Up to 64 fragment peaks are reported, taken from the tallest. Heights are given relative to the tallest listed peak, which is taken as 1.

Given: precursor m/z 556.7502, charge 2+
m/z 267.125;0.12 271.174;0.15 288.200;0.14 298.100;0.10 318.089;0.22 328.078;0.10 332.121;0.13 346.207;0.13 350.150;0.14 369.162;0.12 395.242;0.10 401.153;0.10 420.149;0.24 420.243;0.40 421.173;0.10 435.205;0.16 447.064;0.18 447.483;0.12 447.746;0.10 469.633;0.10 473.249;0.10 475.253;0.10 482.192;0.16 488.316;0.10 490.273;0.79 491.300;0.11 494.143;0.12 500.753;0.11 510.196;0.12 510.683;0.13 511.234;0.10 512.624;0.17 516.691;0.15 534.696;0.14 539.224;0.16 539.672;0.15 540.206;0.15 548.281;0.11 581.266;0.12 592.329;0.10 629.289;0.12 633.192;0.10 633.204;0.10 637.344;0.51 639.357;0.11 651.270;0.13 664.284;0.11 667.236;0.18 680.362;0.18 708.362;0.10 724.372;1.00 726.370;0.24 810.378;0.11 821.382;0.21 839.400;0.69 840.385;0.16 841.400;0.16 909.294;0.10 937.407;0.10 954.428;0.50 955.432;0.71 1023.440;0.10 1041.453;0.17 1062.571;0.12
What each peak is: 288.200 is y2 +IR, 490.273 is y4 +AM, 637.344 is y5 +F, 724.372 is y6 +S, 839.400 is y7 +D, 954.428 is y8 +D, 1041.453 is y9 +S, 271.174 is y2-NH3, 473.249 is y4-NH3, 821.382 is y7-H2O, 937.407 is y8-NH3, 1023.440 is y9-H2O, 318.089 is internal-SDD, 350.150 is internal-FAM
Candidate: ASDDSFAMIR
Probability: 99%
Could also be: none
Modifications: none
Formula: C46H73N13O17S
Error: -9.8 ppm
Explained intensity: 40%
Bonds covered: 7 of 9
Measured neutral mass: 1111.486 Da

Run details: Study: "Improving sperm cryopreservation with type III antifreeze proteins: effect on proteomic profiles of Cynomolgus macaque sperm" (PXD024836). Conditions of this sample: organism: Macaca fascicularis; material: sperm. Cleaved with trypsin. The spectra were recorded on timsTOF Pro.